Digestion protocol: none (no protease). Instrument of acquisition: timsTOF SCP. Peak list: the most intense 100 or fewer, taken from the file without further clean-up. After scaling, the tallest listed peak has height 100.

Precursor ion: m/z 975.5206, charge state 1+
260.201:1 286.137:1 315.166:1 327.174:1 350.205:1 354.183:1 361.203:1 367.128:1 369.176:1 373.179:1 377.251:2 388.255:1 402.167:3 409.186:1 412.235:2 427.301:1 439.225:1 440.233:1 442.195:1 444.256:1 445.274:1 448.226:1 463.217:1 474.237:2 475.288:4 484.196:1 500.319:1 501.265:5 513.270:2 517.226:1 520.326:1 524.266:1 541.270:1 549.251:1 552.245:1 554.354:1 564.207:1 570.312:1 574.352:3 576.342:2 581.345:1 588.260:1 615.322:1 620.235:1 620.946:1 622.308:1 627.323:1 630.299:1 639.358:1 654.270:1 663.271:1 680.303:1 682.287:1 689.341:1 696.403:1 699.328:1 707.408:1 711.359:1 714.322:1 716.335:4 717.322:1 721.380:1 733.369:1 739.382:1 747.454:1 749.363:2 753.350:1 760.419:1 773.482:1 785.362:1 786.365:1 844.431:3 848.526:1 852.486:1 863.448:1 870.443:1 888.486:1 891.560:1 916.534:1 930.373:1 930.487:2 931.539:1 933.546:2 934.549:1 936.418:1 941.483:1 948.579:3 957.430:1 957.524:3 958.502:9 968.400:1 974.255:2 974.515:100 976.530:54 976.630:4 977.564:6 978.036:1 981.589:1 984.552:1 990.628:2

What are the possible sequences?
SQADVSQKL
Est. probability: 99%

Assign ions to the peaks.
260.20 y2; 388.26 y3; 475.29 y4; 574.35 y5; 760.42 y7; 888.49 y8; 402.17 b4; 588.26 b6; 716.34 b7; 844.43 b8; 870.44 y8-18; 484.20 b5-17; 957.52 precursor-18; 958.50 precursor-17; 286.14 internal-ADV; 315.17 internal-VSQ; 373.18 internal-ADVS